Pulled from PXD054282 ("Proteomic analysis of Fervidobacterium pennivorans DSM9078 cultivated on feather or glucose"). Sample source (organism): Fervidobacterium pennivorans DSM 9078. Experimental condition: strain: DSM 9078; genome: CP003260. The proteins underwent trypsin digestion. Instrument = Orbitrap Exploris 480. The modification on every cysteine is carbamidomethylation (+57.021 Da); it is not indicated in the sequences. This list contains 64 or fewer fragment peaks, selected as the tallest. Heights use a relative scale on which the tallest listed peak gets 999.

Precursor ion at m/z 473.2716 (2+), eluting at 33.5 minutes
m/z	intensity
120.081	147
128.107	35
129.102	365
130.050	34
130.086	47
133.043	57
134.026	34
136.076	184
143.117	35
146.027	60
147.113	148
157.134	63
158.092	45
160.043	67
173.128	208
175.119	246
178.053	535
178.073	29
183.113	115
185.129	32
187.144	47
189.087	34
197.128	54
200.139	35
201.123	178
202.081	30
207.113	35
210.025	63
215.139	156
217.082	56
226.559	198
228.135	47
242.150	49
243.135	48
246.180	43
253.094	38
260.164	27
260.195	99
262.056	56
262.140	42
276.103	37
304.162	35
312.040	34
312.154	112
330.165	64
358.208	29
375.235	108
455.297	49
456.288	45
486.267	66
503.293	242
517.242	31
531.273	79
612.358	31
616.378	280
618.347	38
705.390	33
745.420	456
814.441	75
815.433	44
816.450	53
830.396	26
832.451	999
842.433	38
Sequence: ISEIQSIR
Probability: 0.99
Lower-ranked matches: none found
Molecular formula: C40H72N12O14 | Error: -0.5 ppm | Share of listed intensity explained: 53% | Bond coverage: 6 of 7 | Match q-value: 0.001 | Protein: Rad50/SbcC-type AAA domain-containing protein (Ferpe_1483, H9UDF9)
Peak annotations:
120.081	147	?
128.107	35	?
129.102	365	?
130.050	34	?
130.086	47	?
133.043	57	?
134.026	34	?
136.076	184	?
143.117	35	?
146.027	60	?
147.113	148	?
157.134	63	?
158.092	45	y1-NH3
160.043	67	?
173.128	208	a2
175.119	246	y1
178.053	535	?
178.073	29	?
183.113	115	b2-H2O
185.129	32	?
187.144	47	?
189.087	34	internal-SE-CO
197.128	54	?
200.139	35	?
201.123	178	b2
202.081	30	?
207.113	35	?
210.025	63	?
215.139	156	internal-EI-CO
217.082	56	internal-SE
226.559	198	?
228.135	47	?
242.150	49	internal-IQ
243.135	48	internal-EI
246.180	43	?
253.094	38	?
260.164	27	?
260.195	99	?
262.056	56	?
262.140	42	?
276.103	37	?
304.162	35	?
312.040	34	?
312.154	112	b3-H2O
330.165	64	b3
358.208	29	y3-NH3
375.235	108	y3
455.297	49	?
456.288	45	?
486.267	66	y4-NH3
503.293	242	y4
517.242	31	?
531.273	79	?
612.358	31	?
616.378	280	y5
618.347	38	?
705.390	33	?
745.420	456	y6
814.441	75	y7-H2O
815.433	44	y7-NH3
816.450	53	?
830.396	26	?
832.451	999	y7
842.433	38	?